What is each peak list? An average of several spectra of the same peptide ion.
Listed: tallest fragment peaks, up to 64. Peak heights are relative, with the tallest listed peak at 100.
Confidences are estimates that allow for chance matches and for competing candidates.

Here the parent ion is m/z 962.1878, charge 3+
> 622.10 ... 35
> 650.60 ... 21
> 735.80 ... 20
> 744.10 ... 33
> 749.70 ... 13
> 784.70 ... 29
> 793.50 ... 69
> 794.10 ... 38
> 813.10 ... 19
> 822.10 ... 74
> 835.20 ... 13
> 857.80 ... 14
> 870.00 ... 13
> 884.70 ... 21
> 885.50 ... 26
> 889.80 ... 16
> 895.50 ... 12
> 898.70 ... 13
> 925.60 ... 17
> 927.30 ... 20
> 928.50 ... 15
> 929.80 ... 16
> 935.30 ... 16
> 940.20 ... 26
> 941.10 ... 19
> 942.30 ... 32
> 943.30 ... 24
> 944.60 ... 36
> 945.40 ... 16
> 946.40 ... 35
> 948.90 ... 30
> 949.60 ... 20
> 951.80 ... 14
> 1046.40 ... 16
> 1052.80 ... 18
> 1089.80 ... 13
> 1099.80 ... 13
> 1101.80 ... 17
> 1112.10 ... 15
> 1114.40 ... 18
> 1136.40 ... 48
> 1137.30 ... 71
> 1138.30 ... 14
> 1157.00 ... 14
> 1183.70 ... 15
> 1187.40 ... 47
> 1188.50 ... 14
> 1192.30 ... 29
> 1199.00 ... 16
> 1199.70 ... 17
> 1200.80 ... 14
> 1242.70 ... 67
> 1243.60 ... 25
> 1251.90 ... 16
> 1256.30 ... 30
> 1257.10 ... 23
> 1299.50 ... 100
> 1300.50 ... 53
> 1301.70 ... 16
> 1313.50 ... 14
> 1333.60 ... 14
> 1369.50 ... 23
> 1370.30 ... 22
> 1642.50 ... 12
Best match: KLQGSQFDVILADAVGPC(+57.02)GELLAELLK (prob. 0.99)
Mods: carbamidomethylation on C18; Elemental formula: C129H214N32O40S; Cleavages seen: 8 of 26; Taxon: Rattus norvegicus; Residues the ladder does not order: K1-I10, L11-A14, P17-L21, L25-K27
Fragment ions: 744.10: b14++, 793.50: b15++, 822.10: b16++, 884.70: y17++, 1099.80: b21++, 1157.00: b22++, 1192.30: b23++, 1242.70: y11, 1243.60: y11 iso1, 1256.30: b24++, 1299.50: y12, 1369.50: b26++ or y26-H2O++

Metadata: This sample is of Rattus norvegicus origin. Fragmentation mode: CID. Expect fragment mass errors of up to 0.5 m/z.